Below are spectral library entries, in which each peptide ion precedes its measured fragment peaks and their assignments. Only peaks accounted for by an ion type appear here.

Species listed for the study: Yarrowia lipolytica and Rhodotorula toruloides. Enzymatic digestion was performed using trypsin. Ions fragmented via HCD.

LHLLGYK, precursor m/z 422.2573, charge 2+
110.070: 120 "imm(H)"
129.101: 165 "y1-H2O"
130.085: 114 "y1-NH3"
136.075: 83 "imm(Y)"
147.112: 164 "y1"
199.179: 47 "internal-LL-CO"
223.154: 199 "a2"
227.174: 44 "internal-LL"
251.149: 584 "b2"
284.196: 48 "internal-LLG"
292.165: 12 "y2-H2O"
310.175: 68 "y2"
334.175: 12 "internal-LGY"
346.223: 27 "b3-H2O"
364.233: 157 "b3"
365.715: 1000 "y6^2"
367.197: 152 "y3"
413.252: 38 "p-H2O^2"
447.260: 15 "internal-LLGY"
477.317: 18 "b4"
480.281: 224 "y4"
506.342: 10 "a5"
534.338: 49 "b5"
593.365: 664 "y5"
669.408: 30 "a6"
697.401: 48 "b6"
730.423: 163 "y6"
Certainty: 99%

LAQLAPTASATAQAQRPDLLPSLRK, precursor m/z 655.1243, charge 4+
130.087: 58 "y1-NH3"
185.129: 76 "b2"
199.108: 71 "internal-PT"
200.104: 119 "internal-AQ"
242.151: 78 "internal-QL"
300.696: 87 "y5^2"
313.188: 276 "b3"
384.226: 79 "internal-AQLA"
426.273: 87 "b4"
497.310: 138 "b5"
600.386: 162 "y5"
697.417: 154 "y12^2"
707.735: 1000 "y20^3"
731.414: 247 "y21^3"
761.451: 296 "y13^2"
796.971: 285 "y14^2"
838.983: 65 "y15-NH3^2"
847.493: 369 "y15^2"
883.008: 200 "y16^2"
926.529: 214 "y17^2"
953.042: 87 "y18-H2O^2"
962.043: 333 "y18^2"
1012.572: 196 "y19^2"
1061.095: 229 "y20^2"
Certainty: 99%

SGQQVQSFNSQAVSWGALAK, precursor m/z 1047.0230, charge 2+
331.237: 140 "y3"
401.180: 568 "b4"
459.296: 188 "y5"
483.221: 301 "b5-NH3"
500.249: 504 "b5"
645.379: 173 "y6"
732.411: 721 "y7"
831.471: 179 "y8"
902.524: 267 "y9"
1117.592: 297 "y11"
1173.555: 159 "b11-H2O"
1231.654: 366 "y12"
1378.722: 446 "y13"
1465.762: 859 "y14"
1576.805: 200 "y15-NH3"
1593.819: 1000 "y15"
1692.866: 293 "y16"
Certainty: 99%